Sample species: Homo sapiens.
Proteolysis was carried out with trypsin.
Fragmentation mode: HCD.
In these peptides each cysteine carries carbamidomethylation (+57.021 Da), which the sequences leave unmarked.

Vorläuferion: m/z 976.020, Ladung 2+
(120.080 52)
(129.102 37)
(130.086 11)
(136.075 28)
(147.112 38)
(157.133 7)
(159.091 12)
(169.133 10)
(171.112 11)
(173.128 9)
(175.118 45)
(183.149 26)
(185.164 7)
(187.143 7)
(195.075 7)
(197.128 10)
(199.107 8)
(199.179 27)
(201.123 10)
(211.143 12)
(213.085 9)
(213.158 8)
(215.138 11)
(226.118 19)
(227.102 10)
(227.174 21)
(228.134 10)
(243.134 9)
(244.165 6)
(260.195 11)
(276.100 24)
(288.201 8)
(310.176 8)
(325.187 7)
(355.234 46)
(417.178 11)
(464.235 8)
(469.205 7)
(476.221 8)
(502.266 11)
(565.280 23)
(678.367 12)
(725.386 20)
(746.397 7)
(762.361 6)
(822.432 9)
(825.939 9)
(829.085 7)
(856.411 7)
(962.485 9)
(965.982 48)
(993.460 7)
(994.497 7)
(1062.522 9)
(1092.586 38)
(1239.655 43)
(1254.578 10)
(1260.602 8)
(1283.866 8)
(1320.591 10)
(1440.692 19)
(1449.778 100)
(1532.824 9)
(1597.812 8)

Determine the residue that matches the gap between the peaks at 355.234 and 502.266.
The peaks are 147.032 apart, matching methionine (M) with oxidation with residue mass 147.035.

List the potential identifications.
LLQM[+15.9949]PLFSDVLLTTSEK
Certainty: very high

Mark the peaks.
- 147.112: y1
- 464.235: y4
- 565.280: y5
- 678.367: y6
- 1092.586: y10
- 1239.655: y11
- 1449.778: y13
- 725.386: y13(2+)
- 227.174: b2
- 355.234: b3
- 502.266: b4
- 129.102: y1-H2O
- 130.086: y1-NH3
- 1532.824: y14-CH4SO
- 199.179: a2
- 183.149: internal PL-CO
- 185.164: internal VL-CO
- 187.143: internal LT-CO
- 197.128: internal LT-H2O
- 211.143: internal PL
- 213.158: internal VL
- 215.138: internal LT
- 276.100: internal QM[+15.9949]
- 120.080: imm. F

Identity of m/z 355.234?
At m/z 355.234: b3, corresponding to the first 3 residues (LLQ), charge 1+.

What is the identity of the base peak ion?
The peak at m/z 1449.778 is assigned to y13, which represents the last 13 residues (PLFSDVLLTTSEK), charge 1+.